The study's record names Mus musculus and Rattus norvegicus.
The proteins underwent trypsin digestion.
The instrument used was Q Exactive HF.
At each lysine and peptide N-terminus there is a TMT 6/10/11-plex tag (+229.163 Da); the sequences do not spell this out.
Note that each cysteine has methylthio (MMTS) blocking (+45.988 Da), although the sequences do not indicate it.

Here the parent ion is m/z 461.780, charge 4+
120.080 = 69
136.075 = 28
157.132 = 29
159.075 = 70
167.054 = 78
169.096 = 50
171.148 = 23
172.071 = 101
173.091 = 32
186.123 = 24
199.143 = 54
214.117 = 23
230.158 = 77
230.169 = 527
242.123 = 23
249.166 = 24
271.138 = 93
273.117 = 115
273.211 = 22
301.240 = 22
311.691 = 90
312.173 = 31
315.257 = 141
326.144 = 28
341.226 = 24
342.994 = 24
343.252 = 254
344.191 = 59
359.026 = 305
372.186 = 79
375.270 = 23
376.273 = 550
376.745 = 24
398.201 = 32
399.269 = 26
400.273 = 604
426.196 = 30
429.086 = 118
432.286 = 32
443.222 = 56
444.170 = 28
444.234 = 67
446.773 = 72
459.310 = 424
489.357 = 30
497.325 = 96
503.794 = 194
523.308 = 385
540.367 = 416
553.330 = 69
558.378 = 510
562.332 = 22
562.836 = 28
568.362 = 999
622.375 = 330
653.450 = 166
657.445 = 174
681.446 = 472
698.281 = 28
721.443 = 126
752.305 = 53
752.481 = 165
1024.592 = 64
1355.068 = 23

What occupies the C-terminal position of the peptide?
The residue is lysine (K).

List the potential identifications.
LGPALATGNVVVM[Oxidation]K
Est. probability: 99%

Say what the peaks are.
- b4, 568.362
- b2, 400.273
- y1, 376.273
- intact tag, 230.169
- y3-CH4SO, 558.378
- b5, 681.446
- y2-CH4SO, 459.310
- a4, 540.367
- y2, 523.308
- y3, 622.375
- b1, 343.252
- y4-CH4SO, 657.445
- a5, 653.450
- b6, 752.481
- a1, 315.257
- y4, 721.443
- TGN internal, 273.117
- GN internal, 172.071
- b3, 497.325
- GNV internal, 271.138
- y3^2+, 311.691
- TGNV internal, 372.186
- TG internal, 159.075
- b9, 1024.592
- VV internal, 199.143
- PA internal, 169.096
- AT internal, 173.091
- NV-CO internal, 186.123
- VV-CO internal, 171.148
- NV internal, 214.117

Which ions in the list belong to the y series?
y1, y2, y3 and y4.

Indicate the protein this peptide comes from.
Aldehyde dehydrogenase, mitochondrial (Aldh2, P47738, Mus musculus), residues 198 to 211 (shared; other genes: 1).

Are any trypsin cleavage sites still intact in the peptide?
Missed sites: 0.

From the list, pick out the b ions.
b1, b2, b3, b4, b5, b6 and b9.